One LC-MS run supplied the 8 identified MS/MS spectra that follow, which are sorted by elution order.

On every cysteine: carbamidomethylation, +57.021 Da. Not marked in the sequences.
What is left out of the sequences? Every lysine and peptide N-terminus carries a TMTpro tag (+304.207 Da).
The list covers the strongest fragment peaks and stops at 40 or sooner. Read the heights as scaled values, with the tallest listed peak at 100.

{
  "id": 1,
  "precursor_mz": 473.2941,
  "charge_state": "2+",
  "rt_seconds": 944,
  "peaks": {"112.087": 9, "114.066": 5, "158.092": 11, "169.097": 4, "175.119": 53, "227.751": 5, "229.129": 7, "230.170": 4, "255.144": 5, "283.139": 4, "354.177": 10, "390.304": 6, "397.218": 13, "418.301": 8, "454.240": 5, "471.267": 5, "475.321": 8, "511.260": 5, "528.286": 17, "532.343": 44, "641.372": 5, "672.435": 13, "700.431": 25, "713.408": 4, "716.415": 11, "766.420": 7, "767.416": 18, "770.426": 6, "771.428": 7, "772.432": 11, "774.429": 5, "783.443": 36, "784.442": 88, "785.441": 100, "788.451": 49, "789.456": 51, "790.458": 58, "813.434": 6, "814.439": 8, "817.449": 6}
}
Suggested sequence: LGGPAAR (almost certain)
Elemental formula: C35[13C]7H73N11[15N]2O11
Share of listed intensity explained: 32%
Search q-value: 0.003
Protein match: Phospholipase DDHD1 (DDHD1, Q8NEL9)
Species: Homo sapiens
Order not fixed by the main ion series: P4-A5
Peak assignments:
imm(R-17) 112.087
y1-17 158.092
y1 175.119
y2-17 229.129
int GGPA 283.139
a1 390.304
y4-17 397.218
b1 418.301
y5-17 454.240
y5 471.267
b2 475.321
y6-17 511.260
y6 528.286
b3 532.343
a5 672.435
b5 700.431

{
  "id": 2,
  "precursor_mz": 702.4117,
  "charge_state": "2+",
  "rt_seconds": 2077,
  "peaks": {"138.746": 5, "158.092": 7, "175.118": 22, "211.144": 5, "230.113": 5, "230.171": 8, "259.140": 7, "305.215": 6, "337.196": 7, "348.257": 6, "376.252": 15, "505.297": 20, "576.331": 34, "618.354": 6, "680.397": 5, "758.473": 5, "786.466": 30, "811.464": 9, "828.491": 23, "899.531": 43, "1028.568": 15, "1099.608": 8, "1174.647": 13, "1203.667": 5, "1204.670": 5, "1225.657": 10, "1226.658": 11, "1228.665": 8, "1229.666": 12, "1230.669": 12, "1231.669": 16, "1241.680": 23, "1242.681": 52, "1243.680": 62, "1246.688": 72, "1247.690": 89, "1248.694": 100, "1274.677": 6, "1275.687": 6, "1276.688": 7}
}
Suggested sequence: AEAPLLTQTR (almost certain)
Elemental formula: C55[13C]7H107N15[15N]2O19
Share of listed intensity explained: 31%
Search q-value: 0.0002
Protein match: Sodium channel modifier 1 (SCNM1, Q9BWG6)
Species: Homo sapiens
Order not fixed by the main ion series: P4-L5, L6-T9
Peak assignments:
y1-17 158.092
y1 175.118
y2-17 259.140
cleaved tag 305.215
a1 348.257
b1 376.252
b2 505.297
b3 576.331
y5 618.354
a5 758.473
b5 786.466
y7-17 811.464
y7 828.491
y8 899.531
y9 1028.568

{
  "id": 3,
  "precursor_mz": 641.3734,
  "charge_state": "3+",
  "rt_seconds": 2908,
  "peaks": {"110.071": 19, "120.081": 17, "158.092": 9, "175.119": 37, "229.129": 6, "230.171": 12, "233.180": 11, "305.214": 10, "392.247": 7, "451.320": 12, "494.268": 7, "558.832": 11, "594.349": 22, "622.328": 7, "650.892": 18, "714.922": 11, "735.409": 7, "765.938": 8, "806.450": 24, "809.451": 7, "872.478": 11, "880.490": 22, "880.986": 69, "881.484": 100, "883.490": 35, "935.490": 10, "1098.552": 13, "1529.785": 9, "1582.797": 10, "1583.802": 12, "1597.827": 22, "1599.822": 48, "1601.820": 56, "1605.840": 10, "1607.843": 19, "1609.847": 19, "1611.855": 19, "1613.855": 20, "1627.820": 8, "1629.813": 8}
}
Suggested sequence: SKYEALQTFAR (almost certain)
Elemental formula: C75[13C]14H142N18[15N]4O24
Share of listed intensity explained: 29%
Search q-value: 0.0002
Order not fixed by the main ion series: T8-A10
Peak assignments:
imm(F) 120.081
y1-17 158.092
y1 175.119
y2-17 229.129
cleaved tag 305.214
b1 392.247
y4 494.268
b4(2+) 558.832
b5(2+) 594.349
y5 622.328
b6(2+) 650.892
b7(2+) 714.922
y6 735.409
y10(2+) 765.938
y7 806.450
y8 935.490
y9 1098.552

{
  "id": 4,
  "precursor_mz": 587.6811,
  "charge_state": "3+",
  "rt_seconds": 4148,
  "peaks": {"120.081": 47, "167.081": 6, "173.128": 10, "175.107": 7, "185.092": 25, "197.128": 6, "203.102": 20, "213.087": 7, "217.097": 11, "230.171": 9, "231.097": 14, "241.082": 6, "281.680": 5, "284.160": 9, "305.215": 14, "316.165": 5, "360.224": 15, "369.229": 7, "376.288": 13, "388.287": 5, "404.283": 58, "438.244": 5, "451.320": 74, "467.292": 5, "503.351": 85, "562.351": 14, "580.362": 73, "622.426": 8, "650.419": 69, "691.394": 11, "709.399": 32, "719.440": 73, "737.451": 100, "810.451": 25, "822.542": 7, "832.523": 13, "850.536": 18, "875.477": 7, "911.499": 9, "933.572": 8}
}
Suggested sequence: VVFSLTTEEK (almost certain)
Elemental formula: C68[13C]14H135N13[15N]4O24
Share of listed intensity explained: 89%
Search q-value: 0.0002
Protein match: Tetratricopeptide repeat protein 5 (TTC5, Q8N0Z6)
Species: Homo sapiens
Order not fixed by the main ion series: none
Peak assignments:
imm(F) 120.081
int TT-28 175.107
int TT-18 185.092
int TT 203.102
int TE-18 213.087
int TE 231.097
y2-18(2+) 281.680
cleaved tag 305.215
a1 376.288
b1 404.283
y1 451.320
b2 503.351
y2-18 562.351
y2 580.362
a3 622.426
b3 650.419
y3-18 691.394
y3 709.399
b4-18 719.440
b4 737.451
y4 810.451
a5 822.542
b5-18 832.523
b5 850.536
y5 911.499
b6-18 933.572

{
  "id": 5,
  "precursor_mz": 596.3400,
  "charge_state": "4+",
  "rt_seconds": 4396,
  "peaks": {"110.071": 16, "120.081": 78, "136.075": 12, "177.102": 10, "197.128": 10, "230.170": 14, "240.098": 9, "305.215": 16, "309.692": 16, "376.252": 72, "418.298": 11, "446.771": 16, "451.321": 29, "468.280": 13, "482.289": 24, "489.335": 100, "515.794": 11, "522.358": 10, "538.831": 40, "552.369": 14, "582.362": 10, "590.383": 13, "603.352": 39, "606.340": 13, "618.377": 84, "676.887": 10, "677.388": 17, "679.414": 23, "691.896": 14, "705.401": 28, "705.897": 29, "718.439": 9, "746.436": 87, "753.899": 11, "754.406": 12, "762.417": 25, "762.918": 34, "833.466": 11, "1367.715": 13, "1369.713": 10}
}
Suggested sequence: ALEQLNGFELAGRPMK (almost certain)
Elemental formula: C94[13C]14H178N24[15N]4O29S
Share of listed intensity explained: 78%
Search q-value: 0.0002
Protein match: RNA-binding protein 39 (RBM39, Q14498)
Species: Homo sapiens
Order not fixed by the main ion series: G12-R13
Peak assignments:
imm(F) 120.081
cleaved tag 305.215
b1 376.252
y5(2+) 446.771
y1 451.321
y6(2+) 482.289
b2 489.335
y7(2+) 538.831
y2 582.362
a3 590.383
y8(2+) 603.352
b3 618.377
y9(2+) 676.887
y3 679.414
y10(2+) 705.401
y10(2+) 13C 705.897
a4 718.439
b4 746.436
y11-17(2+) 753.899
y11-17(2+) 13C 754.406
y11(2+) 762.417
y11(2+) 13C 762.918

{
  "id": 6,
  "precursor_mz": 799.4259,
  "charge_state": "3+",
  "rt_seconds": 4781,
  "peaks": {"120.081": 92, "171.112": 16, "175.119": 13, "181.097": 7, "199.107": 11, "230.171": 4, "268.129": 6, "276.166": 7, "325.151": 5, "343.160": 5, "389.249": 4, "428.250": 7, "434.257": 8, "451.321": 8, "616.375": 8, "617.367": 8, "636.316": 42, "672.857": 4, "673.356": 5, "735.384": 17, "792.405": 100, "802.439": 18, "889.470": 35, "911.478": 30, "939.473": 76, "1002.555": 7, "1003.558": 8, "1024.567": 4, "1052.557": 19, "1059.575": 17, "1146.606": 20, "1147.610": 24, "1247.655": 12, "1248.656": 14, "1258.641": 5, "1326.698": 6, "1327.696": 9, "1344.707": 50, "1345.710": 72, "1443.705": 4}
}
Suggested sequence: ESDVGFIPTSGLSGENLITR (almost certain)
Elemental formula: C98[13C]7H171N25[15N]2O36
Share of listed intensity explained: 94%
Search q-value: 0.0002
Protein match: HBS1-like protein (HBS1L, Q9Y450)
Species: Homo sapiens
Order not fixed by the main ion series: S2-D3, G14-E15, N16-L17
Peak assignments:
imm(F) 120.081
int GL 171.112
y1 175.119
int PT-18 181.097
int PT 199.107
y2 276.166
int PTSG 343.160
y3 389.249
b1 434.257
y5 616.375
b3 636.316
y13(2+) 672.857
y13(2+) 13C 673.356
b4 735.384
b5 792.405
y7 802.439
y8 889.470
a6 911.478
b6 939.473
y9 1002.555
y9 13C 1003.558
a7 1024.567
b7 1052.557
y10 1059.575
y11 1146.606
y11 13C 1147.610
y12 1247.655
y12 13C 1248.656
y13-18 1326.698
y13-18 13C 1327.696
y13 1344.707
y13 13C 1345.710

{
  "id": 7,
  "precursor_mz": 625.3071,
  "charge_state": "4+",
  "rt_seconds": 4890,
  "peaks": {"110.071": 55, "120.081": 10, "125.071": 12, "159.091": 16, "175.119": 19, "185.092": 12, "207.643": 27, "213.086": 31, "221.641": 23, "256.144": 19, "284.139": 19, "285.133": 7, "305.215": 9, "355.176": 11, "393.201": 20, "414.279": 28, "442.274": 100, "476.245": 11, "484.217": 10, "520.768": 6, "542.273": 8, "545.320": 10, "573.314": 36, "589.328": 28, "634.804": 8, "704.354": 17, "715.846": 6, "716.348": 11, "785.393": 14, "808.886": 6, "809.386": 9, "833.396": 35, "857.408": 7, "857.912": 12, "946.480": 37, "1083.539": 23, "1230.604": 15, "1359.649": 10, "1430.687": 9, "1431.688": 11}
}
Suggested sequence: HMPDPWAEFHLEDIATER (almost certain)
Elemental formula: C106[13C]7H165N27[15N]2O33S
Share of listed intensity explained: 94%
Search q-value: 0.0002
Protein match: Eukaryotic elongation factor 2 kinase (EEF2K, O00418)
Species: Homo sapiens
Order not fixed by the main ion series: P3-D4, A15-E17
Peak assignments:
imm(H) 110.071
imm(F) 120.081
imm(W) 159.091
y1 175.119
int PD-28 185.092
int PD 213.086
b1(2+) 221.641
int PW-28 256.144
int PW 284.139
int FH 285.133
cleaved tag 305.215
int PWA 355.176
b4(2+) 393.201
a1 414.279
b1 442.274
y4 476.245
int PWAE 484.217
y9(2+) 542.273
a2 545.320
b2 573.314
y5 589.328
b8(2+) 634.804
y6 704.354
y12(2+) 715.846
y12(2+) 13C 716.348
b4 785.393
y13(2+) 808.886
y13(2+) 13C 809.386
y7 833.396
y14(2+) 857.408
y14(2+) 13C 857.912
y8 946.480
y9 1083.539
y10 1230.604
y11 1359.649
y12 1430.687
y12 13C 1431.688

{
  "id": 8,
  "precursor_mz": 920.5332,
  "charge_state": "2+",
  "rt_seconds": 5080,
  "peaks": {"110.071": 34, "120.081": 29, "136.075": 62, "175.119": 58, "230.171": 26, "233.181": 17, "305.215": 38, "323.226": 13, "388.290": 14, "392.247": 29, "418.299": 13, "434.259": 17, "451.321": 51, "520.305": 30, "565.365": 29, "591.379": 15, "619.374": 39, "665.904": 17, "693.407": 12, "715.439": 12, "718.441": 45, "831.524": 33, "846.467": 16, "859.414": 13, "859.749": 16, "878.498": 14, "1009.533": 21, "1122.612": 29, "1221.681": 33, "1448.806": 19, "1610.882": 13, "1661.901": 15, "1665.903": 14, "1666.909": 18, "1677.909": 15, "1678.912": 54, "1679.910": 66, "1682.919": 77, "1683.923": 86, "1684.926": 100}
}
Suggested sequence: SQVVLYTLLSQER (highly likely)
Elemental formula: C76[13C]7H139N19[15N]2O25
Share of listed intensity explained: 37%
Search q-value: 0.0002
Protein match: DNA replication ATP-dependent helicase/nuclease DNA2 (DNA2, P51530)
Species: Homo sapiens
Order not fixed by the main ion series: T7-E12
Peak assignments:
imm(Y) 136.075
y1 175.119
cleaved tag 305.215
b1 392.247
b2 520.305
a3 591.379
b3 619.374
b4 718.441
b5 831.524
y7 846.467
y8 1009.533
y9 1122.612
y10 1221.681
y12 1448.806

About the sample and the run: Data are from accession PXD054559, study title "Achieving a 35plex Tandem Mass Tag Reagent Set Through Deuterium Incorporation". Species of origin: Homo sapiens. Sample conditions: material: cells. Digestion enzyme: trypsin. The spectra were recorded with HCD fragmentation.